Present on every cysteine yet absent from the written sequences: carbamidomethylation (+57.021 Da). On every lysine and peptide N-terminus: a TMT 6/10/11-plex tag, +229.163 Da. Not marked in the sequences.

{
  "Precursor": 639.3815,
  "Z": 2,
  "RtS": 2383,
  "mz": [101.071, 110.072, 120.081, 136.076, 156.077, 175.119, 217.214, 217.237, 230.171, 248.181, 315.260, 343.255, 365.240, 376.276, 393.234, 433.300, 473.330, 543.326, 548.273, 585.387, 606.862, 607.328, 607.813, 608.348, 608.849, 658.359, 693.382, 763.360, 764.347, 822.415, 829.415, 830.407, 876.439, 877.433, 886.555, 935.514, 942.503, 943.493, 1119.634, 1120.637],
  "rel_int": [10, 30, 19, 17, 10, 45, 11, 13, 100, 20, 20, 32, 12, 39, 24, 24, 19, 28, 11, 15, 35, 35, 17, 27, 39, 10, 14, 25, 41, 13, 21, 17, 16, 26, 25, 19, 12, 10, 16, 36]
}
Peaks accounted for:
y1 +K 376.276
y2 +G 433.300
y4 +ME 693.382
y5 +E 822.415
y6 +L 935.514
b1 +I 343.255
b3 +LE 585.387
a1 315.260
intact tag 230.171
First choice: ILEMEGK
ID confidence: 0.50
Runners-up: LLEMEGK [0.50]
The I/L forms fit the peaks equally well.

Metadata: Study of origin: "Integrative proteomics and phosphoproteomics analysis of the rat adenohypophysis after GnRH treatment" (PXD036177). organism=Rattus norvegicus. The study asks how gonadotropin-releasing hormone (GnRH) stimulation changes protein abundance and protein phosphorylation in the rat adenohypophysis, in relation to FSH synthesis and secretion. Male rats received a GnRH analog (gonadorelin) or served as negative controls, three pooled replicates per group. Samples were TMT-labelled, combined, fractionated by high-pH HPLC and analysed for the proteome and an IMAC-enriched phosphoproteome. Sample conditions: material: adenohypophysis; multiplexed conditions: negative control and GnRH (gonadorelin) treated. The protein sample was treated with trypsin for digestion. Instrument used: Q Exactive HF. Fragmentation used: HCD.